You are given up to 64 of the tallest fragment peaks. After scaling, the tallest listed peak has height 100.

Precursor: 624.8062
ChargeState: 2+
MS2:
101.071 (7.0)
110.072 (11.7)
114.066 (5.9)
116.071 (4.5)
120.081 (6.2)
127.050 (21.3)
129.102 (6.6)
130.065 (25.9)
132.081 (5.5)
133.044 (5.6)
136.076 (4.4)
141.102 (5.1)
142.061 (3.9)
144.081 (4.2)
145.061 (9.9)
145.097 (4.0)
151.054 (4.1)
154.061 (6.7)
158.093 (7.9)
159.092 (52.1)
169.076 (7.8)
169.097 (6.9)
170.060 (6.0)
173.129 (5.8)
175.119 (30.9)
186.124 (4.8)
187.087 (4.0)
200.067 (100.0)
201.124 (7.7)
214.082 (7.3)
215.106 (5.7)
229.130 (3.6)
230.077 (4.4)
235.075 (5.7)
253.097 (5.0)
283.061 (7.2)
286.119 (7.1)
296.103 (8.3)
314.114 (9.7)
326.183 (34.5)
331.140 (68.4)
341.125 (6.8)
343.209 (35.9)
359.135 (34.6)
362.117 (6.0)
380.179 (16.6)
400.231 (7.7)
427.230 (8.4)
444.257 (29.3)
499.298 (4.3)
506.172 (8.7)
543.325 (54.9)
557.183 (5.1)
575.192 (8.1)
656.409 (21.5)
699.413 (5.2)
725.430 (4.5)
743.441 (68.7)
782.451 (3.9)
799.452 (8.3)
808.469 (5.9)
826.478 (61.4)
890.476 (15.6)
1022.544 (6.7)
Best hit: [Carbamidomethyl]-DWM[Oxidation]SIVTPAR
Conf.: fair, 65%
Lower-ranked matches: D[Carbamidomethyl]WM[Oxidation]SIVTPAR (speculative, 5%)
These differ only in where the modification sits.
Fragment annotation (top candidate): internal PA-CO = 141.102, a1 = 145.061, y1-NH3 = 158.093, Imm-W = 159.092, internal PA = 169.097, internal SI-CO = 173.129, y1 = 175.119, internal SI = 201.124, y2-NH3 = 229.130, internal M[Oxidation]S = 235.075, y3-NH3 = 326.183, a2 = 331.140, b2-H2O = 341.125, y3 = 343.209, b2 = 359.135, y4-NH3 = 427.230, y4 = 444.257, b3 = 506.172, y5 = 543.325, b4-H2O = 575.192, y6 = 656.409, y7-H2O = 725.430, y7 = 743.441, y8-CH4SO = 826.478, y8 = 890.476

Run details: The sample derives from Rattus norvegicus. Recorded for this sample: method: nanoLC-MS/MS, data-dependent acquisition, label-free. The enzyme used for digestion was trypsin.